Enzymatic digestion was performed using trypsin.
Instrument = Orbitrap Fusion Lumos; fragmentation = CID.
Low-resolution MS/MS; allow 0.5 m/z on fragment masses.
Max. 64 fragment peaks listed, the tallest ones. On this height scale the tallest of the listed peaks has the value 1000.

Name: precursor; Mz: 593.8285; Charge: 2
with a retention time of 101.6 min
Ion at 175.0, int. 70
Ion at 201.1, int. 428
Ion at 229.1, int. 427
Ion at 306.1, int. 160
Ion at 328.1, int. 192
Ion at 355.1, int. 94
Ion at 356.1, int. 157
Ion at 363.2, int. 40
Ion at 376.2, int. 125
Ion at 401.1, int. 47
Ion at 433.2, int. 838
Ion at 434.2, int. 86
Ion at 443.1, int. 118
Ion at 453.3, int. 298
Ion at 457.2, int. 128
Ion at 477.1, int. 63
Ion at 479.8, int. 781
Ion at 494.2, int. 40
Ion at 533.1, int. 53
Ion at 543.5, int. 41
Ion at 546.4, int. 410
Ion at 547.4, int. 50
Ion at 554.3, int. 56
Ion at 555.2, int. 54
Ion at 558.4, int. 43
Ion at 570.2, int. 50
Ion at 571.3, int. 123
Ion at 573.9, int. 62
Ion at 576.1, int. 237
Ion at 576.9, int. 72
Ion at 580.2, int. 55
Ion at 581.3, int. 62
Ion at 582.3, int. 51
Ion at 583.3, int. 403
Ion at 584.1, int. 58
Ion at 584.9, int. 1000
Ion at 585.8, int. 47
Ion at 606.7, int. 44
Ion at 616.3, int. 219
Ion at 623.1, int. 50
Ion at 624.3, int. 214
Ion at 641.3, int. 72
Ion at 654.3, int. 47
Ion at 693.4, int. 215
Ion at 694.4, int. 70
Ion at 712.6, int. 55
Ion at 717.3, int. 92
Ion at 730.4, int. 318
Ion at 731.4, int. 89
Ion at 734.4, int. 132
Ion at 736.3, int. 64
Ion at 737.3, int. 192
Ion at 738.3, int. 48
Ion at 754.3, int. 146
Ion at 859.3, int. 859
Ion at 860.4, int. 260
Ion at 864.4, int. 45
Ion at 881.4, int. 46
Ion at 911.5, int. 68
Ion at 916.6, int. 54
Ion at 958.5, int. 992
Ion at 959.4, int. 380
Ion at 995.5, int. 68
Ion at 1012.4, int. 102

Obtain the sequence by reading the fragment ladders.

The precursor ion (m/z 593.8285, charge 2+) has a neutral mass of 1185.642 Da.

y series, read from the C-terminus, starting from water plus a proton (19.018):
y1 376.2: +357.2 = K(+229.16)
y2 433.2: +57.0 = G
y3 546.4: +113.2 = L/I
y4 693.4: +147.0 = F
y6 911.5: +218.1 = a gap (could be A + F, or A + M(+15.99), or M + S, in either order)
Last y ion to MH+: 275.1 = a gap (could be C(+57.02) + D, or F + Q, or M(+15.99) + Q, in either order)

b ladder from the N-terminus, baseline proton = 1.007:
b? 363.2: +362.2 = an unresolved gap
b? 494.2: +131.0 = M
b? 641.3: +147.1 = F
b? 754.3: +113.0 = L/I
Whole peptide (MH+, less water) minus the last b ion: 414.3 = a gap (could be G + K(+229.16), in either order)

Between the cleavages of b 363.2 and y 911.5, by the precursor mass: 87.0 = S

These steps get as far as <275.1>SMFLGK[TMT6plex], leaving the gaps open. Each L may be isoleucine.

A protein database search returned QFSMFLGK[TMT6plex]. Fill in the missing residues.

QF weighs 275.127, for the gap of 275.1.
Its calculated mass is 1185.642 Da, and the precursor gives 1185.642.

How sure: secure
What each peak is:
| m/z | ion |
|---|---|
| 363.2 | b3+ |
| 376.2 | y1+ |
| 433.2 | y2+ |
| 434.2 | y2+ iso1 |
| 477.1 | b4-NH3+ |
| 494.2 | b4+ |
| 546.4 | y3+ |
| 547.4 | y3+ iso1 |
| 584.9 | p-H2O++ |
| 623.1 | b5-H2O+ |
| 624.3 | b5-NH3+ |
| 641.3 | b5+ |
| 693.4 | y4+ |
| 694.4 | y4+ iso1 |
| 736.3 | b6-H2O+ |
| 737.3 | b6-NH3+ |
| 738.3 | b6-NH3+ iso1 |
| 754.3 | b6+ |
| 911.5 | y6+ |